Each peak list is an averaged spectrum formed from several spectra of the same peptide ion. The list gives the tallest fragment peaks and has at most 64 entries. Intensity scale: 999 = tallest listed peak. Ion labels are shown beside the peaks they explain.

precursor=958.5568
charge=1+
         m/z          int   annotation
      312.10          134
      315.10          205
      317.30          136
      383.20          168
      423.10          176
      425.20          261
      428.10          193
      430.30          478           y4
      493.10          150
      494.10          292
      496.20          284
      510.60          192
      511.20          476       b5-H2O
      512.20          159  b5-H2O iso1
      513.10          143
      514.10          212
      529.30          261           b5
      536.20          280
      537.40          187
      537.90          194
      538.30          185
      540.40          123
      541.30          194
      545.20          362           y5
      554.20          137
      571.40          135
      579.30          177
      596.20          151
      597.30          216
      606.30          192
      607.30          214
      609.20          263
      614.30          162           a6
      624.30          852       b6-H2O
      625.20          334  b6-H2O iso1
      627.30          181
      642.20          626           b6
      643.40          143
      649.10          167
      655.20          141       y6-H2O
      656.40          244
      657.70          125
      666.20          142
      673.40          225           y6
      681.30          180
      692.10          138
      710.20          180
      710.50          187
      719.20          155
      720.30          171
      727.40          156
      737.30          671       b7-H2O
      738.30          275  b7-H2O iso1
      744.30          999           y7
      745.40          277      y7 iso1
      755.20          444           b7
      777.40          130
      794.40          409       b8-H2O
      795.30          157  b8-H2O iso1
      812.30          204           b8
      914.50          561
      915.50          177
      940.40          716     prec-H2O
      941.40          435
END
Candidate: TLAQDILGK - 95%
Mods: none | Theoretical neutral mass: 957.5495 Da | Matched intensity: 49% | Protein: Lysine--tRNA ligase (lysS, P0A8N3)

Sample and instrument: Organism of origin: Escherichia coli. Fragmentation | CID. Fragments were measured at unit resolution, so match them within 0.5 m/z.